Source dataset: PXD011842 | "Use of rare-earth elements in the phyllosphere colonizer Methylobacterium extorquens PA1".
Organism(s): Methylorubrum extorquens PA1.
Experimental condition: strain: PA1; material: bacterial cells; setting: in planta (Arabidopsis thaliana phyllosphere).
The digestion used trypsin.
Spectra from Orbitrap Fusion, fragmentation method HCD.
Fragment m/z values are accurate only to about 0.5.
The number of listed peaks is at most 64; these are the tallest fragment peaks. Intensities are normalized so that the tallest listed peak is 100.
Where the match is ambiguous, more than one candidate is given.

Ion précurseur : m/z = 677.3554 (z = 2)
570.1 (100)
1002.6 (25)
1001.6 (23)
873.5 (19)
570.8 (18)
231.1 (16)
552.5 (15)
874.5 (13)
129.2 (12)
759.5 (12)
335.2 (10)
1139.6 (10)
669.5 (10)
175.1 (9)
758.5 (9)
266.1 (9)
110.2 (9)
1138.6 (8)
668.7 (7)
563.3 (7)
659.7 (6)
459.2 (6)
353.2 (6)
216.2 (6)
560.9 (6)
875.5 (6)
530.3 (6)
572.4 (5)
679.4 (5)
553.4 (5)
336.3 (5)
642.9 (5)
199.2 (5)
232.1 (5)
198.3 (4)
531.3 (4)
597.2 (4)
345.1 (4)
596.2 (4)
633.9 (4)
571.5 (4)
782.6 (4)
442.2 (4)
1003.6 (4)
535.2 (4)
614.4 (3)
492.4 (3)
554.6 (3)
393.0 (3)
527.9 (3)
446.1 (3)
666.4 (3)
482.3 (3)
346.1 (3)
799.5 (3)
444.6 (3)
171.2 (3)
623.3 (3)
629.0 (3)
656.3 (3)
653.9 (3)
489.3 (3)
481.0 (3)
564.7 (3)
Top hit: SKHQDWLNAVR
Conf.: 99%
Chemical formula: C59H92N20O17
Precursor error: +1.0 ppm
Intensity explained: 47%
Cleavages seen: 9 of 10
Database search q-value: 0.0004
Protein match: ATP synthase subunit alpha (atpA, A9W2R3)
Order not fixed by the main ion series: A9-V10
Fragment assignments: 110.2 H immonium; 175.1 y_1; 199.2 b_2-NH3; 216.2 b_2; 335.2 b_3-H2O; 345.1 y_3; 353.2 b_3; 442.2 y_4-NH3; 459.2 y_4; 570.1 y_9^2; 572.4 y_5; 596.2 b_5; 633.9 y_10^2; 758.5 y_6; 873.5 y_7; 874.5 y_7 iso1; 1001.6 y_8; 1138.6 y_9